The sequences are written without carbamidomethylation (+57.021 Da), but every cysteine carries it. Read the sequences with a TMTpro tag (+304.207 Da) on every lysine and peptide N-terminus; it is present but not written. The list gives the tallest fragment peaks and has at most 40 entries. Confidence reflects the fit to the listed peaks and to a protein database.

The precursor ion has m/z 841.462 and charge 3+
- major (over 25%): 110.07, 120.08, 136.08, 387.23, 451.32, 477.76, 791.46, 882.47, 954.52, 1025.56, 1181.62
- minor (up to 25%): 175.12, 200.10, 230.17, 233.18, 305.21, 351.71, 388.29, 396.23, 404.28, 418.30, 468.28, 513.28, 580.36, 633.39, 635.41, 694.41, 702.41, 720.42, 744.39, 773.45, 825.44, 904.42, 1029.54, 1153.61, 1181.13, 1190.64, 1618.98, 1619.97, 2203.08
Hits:
* VTQSAYAQIVQFGMNEK - 90%
Protein match: Mitochondrial inner membrane m-AAA protease component AFG3L2 (AFG3L2, Q9Y4W6)
Protein positions: 653-669
Organism: Homo sapiens
Order not fixed by the main ion series: T2-Q3, I9-Q11
Fragment matches:
- F immonium, 120.08
- Y immonium, 136.08
- AQ internal, 200.10
- whole tag, 305.21
- b1+, 404.28
- y1+, 451.32
- y2+, 580.36
- b3+, 633.39
- y3+, 694.41
- b4-H2O+, 702.41
- b4+, 720.42
- b5-H2O+, 773.45
- b5+, 791.46
- y4+, 825.44
- y5+, 882.47
- b6+, 954.52
- b7+, 1025.56
- y6+, 1029.54
- b8+, 1153.61

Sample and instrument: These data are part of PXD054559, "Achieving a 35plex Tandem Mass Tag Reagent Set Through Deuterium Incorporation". The specimen is from Homo sapiens. Sample details: material: cells. The proteins had been digested by trypsin. Precursors were fragmented using HCD.